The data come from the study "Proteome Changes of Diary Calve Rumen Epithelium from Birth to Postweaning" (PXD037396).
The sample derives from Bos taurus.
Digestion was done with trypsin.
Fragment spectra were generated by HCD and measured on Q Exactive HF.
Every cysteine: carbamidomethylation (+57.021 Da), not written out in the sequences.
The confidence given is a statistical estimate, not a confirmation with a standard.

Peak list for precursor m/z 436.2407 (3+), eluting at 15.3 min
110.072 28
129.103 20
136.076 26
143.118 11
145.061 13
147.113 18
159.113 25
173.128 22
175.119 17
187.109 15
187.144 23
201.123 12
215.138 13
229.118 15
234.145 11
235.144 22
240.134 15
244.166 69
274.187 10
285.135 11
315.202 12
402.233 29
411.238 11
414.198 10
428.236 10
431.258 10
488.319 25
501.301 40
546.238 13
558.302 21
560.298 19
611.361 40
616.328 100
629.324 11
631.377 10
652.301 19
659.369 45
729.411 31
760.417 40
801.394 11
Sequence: VSVAEHSLHLSK
Estimated confidence: 0.90
Runners-up: none
PTMs: none; Formula: C57H95N17O18; Calculated mass: 1305.7041 Da; Error: -2.9 ppm; Organism: Bos taurus; Precursor neutral mass: 1305.700 Da; Stretches of unproven order: V1-S2, V3-E5, H6-L10
Peak identities:
110.072 28 immonium H
129.103 20 y1-H2O
136.076 26 none
143.118 11 none
145.061 13 none
147.113 18 y1
159.113 25 a2
173.128 22 none
175.119 17 none
187.109 15 b2
187.144 23 none
201.123 12 none
215.138 13 none
229.118 15 none
234.145 11 y2
235.144 22 none
240.134 15 none
244.166 69 none
274.187 10 none
285.135 11 none
315.202 12 none
402.233 29 y7-H2O++
411.238 11 y7++
414.198 10 none
428.236 10 none
431.258 10 none
488.319 25 none
501.301 40 none
546.238 13 none
558.302 21 none
560.298 19 none
611.361 40 none
616.328 100 none
629.324 11 none
631.377 10 none
652.301 19 none
659.369 45 none
729.411 31 none
760.417 40 none
801.394 11 none
Apparently also in the isolation window: GSLDVSAPK, 2+, precursor 437.24. Ions: b2 145.061, y2 244.166, y3 315.202, y5 501.301, y6 616.328, y7 729.411